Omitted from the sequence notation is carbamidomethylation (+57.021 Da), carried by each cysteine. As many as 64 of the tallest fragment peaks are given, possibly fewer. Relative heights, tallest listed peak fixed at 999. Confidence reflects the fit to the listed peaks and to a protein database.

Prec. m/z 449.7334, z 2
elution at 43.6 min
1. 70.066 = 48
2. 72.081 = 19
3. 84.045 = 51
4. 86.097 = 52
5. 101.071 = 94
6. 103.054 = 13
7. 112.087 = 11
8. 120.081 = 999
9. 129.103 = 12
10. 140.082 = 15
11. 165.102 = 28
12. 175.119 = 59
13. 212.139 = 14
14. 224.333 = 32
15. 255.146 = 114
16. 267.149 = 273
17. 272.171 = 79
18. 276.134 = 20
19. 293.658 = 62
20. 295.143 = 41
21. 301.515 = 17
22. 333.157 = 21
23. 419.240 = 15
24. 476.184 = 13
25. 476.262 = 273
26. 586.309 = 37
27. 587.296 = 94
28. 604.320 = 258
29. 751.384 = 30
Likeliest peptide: FFQGFPR (0.99)
Mods: none; Calculated mass: 897.4497 Da; Mass error: +2.8 ppm; Intensity explained: 89%; Cleavages seen: 6 of 6; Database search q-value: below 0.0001; Protein: Citrate synthase (OGH68_12335, A0ABY6I8L1); Protein positions: 121-127; Species: Streptomyces peucetius; Measured neutral mass: 897.452 Da; Residues whose order the peaks leave open: none
Peak identities:
1. 70.066 = 48 imm P
2. 72.081 = 19 none
3. 84.045 = 51 imm Q-NH3
4. 86.097 = 52 none
5. 101.071 = 94 imm Q
6. 103.054 = 13 none
7. 112.087 = 11 imm R-NH3
8. 120.081 = 999 imm F
9. 129.103 = 12 none
10. 140.082 = 15 none
11. 165.102 = 28 none
12. 175.119 = 59 y1
13. 212.139 = 14 none
14. 224.333 = 32 none
15. 255.146 = 114 y2-NH3
16. 267.149 = 273 a2
17. 272.171 = 79 y2
18. 276.134 = 20 internal FQ
19. 293.658 = 62 none
20. 295.143 = 41 b2
21. 301.515 = 17 none
22. 333.157 = 21 internal FQG
23. 419.240 = 15 y3
24. 476.184 = 13 none
25. 476.262 = 273 y4
26. 586.309 = 37 none
27. 587.296 = 94 y5-NH3
28. 604.320 = 258 y5
29. 751.384 = 30 y6

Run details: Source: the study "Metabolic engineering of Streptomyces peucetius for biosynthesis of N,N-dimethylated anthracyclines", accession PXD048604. The sample material stems from Streptomyces peucetius subsp. caesius. Proteolysis was carried out with trypsin. Instrument: Q Exactive HF, HCD.